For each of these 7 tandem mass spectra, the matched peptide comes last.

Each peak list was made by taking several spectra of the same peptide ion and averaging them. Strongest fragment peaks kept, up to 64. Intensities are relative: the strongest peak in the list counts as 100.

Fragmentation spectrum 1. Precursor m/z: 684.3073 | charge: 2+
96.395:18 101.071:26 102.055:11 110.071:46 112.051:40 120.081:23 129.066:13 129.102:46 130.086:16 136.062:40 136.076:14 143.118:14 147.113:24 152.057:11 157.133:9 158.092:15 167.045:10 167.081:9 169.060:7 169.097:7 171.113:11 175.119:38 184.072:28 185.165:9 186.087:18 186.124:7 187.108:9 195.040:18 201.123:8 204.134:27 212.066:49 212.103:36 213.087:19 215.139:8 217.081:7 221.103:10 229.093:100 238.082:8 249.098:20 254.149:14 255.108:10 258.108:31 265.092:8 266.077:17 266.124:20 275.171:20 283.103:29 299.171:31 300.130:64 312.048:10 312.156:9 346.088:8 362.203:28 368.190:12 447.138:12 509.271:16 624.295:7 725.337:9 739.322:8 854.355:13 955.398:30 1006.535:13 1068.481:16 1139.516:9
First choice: NNALTDDDFSAGK (very strong, 99%)
Assignments:
229.093,b2+
300.130,b3+
212.066,b2-NH3+
129.102,y1-H2O+
299.171,int NAL
955.398,y9+
283.103,b3-NH3+
362.203,y4+
204.134,y2+
147.113,y1+
120.081,imm. F
275.171,y3+
509.271,y5+
130.086,y1-NH3+
1068.481,y10+
854.355,y8+
447.138,int TDDD
1139.516,y11+
187.108,y2-NH3+
346.088,int DDD
739.322,y7+
186.124,y2-H2O+
624.295,y6+

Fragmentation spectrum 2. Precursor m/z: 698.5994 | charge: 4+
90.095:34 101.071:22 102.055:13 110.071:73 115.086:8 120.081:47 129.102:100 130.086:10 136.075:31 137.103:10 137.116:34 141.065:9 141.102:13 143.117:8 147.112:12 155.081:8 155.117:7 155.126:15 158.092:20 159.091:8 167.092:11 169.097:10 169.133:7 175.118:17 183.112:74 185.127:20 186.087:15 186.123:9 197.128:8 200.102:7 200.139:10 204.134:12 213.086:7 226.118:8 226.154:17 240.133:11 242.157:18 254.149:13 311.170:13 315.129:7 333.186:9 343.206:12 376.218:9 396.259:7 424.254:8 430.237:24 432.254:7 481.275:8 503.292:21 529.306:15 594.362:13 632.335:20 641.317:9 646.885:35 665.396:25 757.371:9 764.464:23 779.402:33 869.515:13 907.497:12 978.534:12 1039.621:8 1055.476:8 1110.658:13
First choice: NAEKSPVNHNVDHEEIAKFEAVASR (strong, 90%)
Assignments:
110.071,imm. H
120.081,imm. F
779.402,y7+
503.292,y5+
158.092,a2+
632.335,y6+
175.118,y1+
186.087,b2+
311.170,int PVN
102.055,imm. E
978.534,y9+
907.497,y8+
333.186,y3+
315.129,b3+
432.254,y4+

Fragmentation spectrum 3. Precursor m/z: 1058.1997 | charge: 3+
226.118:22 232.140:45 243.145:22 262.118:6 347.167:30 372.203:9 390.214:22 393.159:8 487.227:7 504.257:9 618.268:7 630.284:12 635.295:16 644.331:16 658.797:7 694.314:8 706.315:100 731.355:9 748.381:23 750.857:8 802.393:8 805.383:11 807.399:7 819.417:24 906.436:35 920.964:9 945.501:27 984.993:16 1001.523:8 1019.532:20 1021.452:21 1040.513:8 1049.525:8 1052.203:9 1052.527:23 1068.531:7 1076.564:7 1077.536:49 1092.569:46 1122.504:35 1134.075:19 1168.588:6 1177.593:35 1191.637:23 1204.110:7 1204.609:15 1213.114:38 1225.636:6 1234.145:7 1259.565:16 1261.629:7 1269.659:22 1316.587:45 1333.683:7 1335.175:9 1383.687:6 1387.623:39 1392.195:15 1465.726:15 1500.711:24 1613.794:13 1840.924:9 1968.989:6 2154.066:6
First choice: NKFNMLASIGQGAGGLLLAGHTDTVPFDDGR (very strong, 99%)
Assignments:
706.315,y6+
1077.536,y22++
1316.587,y12+
232.140,y2+
1387.623,y13+
1213.114,y25++
1177.593,y24++
1122.504,y10+
347.167,y3+
819.417,b7+
1500.711,y14+
1052.527,prec-NH3+++
748.381,b6+
1269.659,y26++
243.145,b2+
390.214,b3+
226.118,b2-NH3+
1021.452,y9+
1019.532,b9+
1134.075,b23++
1259.565,y11+
635.295,b5+
984.993,y20++
1465.726,y29++
1204.609,b11+
1392.195,y28++
1613.794,y15+
630.284,y11++
805.383,y7+
920.964,y18++
372.203,b3-H2O+
504.257,b4+
1335.175,y27++
1840.924,y18+
1052.203,prec-H2O+++
731.355,b6-NH3+
393.159,int FNM
1001.523,b9-H2O+
694.314,y13++
1040.513,y21-NH3++
750.857,y14++
802.393,b7-NH3+
658.797,y12++
1261.629,b12+
487.227,b4-NH3+
618.268,b5-NH3+
1076.564,b10+
807.399,y15++
1068.531,y22-H2O++
1204.110,y25-H2O++
1234.145,b25++
1168.588,y24-H2O++
1968.989,y20+
262.118,int FN
1225.636,b25-NH3++
1383.687,y28-NH3++
2154.066,y22+

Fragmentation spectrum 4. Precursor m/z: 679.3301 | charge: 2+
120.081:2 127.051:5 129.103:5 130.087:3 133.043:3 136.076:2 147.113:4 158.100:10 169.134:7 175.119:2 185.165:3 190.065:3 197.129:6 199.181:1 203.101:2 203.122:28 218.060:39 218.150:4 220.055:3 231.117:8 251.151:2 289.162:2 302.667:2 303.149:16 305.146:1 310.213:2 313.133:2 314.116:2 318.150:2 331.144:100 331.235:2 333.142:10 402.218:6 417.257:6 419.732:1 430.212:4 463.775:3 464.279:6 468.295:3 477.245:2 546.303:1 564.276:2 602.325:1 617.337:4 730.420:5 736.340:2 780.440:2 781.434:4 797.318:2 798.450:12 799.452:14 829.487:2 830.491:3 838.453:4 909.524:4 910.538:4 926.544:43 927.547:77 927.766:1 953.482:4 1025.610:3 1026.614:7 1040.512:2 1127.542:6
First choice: MVSSN(+0.98)GGQQHIAK (strong, 90%)
Assignments:
203.122,a2+
231.117,b2+
1127.542,y11+
129.103,y1-H2O+
953.482,y9+
838.453,y8+
218.150,y2+
781.434,y7+
147.113,y1+
130.087,y1-NH3+
468.295,y4+
1040.512,y10+
477.245,y9++
331.235,y3+
564.276,y11++
318.150,b3+
419.732,y8++

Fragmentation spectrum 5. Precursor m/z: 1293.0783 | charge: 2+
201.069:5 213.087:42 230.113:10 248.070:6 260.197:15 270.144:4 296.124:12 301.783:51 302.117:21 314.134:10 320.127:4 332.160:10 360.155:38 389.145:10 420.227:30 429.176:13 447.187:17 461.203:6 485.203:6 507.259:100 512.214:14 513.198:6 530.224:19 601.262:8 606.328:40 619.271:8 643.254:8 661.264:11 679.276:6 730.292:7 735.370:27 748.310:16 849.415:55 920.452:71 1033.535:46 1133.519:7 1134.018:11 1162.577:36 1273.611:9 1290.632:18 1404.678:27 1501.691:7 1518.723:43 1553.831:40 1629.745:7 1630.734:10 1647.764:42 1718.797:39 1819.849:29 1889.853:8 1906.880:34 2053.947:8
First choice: MSTPDFSTAENNQELANEVSC(+57.02)LK (very strong, 99%)
Assignments:
507.259,y4+
920.452,y8+
849.415,y7+
1033.535,y9+
1518.723,y13+
1647.764,y14+
213.087,int PD
606.328,y5+
1718.797,y15+
360.155,int PDF
1162.577,y10+
1906.880,y17+
420.227,y3+
1819.849,y16+
735.370,y6+
1404.678,y12+
302.117,b3-H2O+
1290.632,y11+
447.187,int PDFS
260.197,y2+
429.176,int AENN
296.124,int TPD-H2O
661.264,b6-H2O+
1134.018,y20++ iso1
314.134,int TPD
1630.734,y14-NH3+
1273.611,y11-NH3+
619.271,int PDFSTA
2053.947,y18+
1889.853,y17-NH3+
1133.519,y20++
1501.691,y13-NH3+
1629.745,y14-H2O+
461.203,int TPDF
679.276,b6+
248.070,int SC(+57.02)
201.069,b2-H2O+
320.127,b3+

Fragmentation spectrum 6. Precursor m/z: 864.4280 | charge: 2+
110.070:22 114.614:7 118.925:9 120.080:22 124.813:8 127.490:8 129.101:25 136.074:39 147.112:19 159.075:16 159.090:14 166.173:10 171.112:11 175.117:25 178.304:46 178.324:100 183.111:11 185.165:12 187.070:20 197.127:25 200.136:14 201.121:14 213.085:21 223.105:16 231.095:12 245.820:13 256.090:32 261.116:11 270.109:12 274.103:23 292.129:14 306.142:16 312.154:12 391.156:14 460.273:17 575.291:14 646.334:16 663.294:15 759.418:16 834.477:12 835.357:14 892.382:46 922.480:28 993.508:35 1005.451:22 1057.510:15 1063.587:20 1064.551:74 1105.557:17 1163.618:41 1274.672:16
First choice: N(+0.98)ASYQVAAYLADEIAK (very strong, 99%)
Assignments:
1064.551,y10+
1163.618,y11+
136.074,imm. Y
993.508,y9+
256.090,b3-H2O+
922.480,y8+
129.101,y1-H2O+
274.103,b3+
187.070,b2+
147.112,y1+
460.273,y4+
759.418,y7+
159.075,a2+
646.334,y6+
306.142,int AAY
201.121,y2-NH3+
200.136,y2-H2O+
575.291,y5+

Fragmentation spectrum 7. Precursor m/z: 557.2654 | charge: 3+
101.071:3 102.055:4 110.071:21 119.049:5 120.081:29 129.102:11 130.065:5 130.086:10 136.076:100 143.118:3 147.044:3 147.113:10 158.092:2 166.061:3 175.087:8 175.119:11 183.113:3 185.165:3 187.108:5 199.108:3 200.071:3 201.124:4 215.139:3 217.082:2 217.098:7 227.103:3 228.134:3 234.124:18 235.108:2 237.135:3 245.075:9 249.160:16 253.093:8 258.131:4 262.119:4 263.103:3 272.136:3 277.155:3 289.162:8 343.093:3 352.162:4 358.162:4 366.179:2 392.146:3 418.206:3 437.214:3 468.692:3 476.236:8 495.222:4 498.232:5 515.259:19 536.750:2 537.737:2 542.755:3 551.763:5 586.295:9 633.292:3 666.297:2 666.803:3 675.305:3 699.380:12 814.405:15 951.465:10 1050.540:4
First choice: N(+0.98)FDEIVHDLAPENR (very strong, 99%)
Assignments:
120.081,imm. F
110.071,imm. H
515.259,y4+
814.405,y7+
699.380,y6+
175.119,y1+
951.465,y8+
586.295,y5+
476.236,y8++
289.162,y2+
498.232,y4-NH3+
102.055,imm. E
358.162,int DEI
1050.540,y9+
352.162,int VHD
258.131,y4++
437.214,int HDLA
272.136,y2-NH3+
392.146,int FDE
418.206,y3+
263.103,b2+
542.755,b9++
366.179,int HDL
235.108,a2+
158.092,y1-NH3+

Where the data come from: Organism(s): Escherichia coli. Note that fragmentation was by HCD.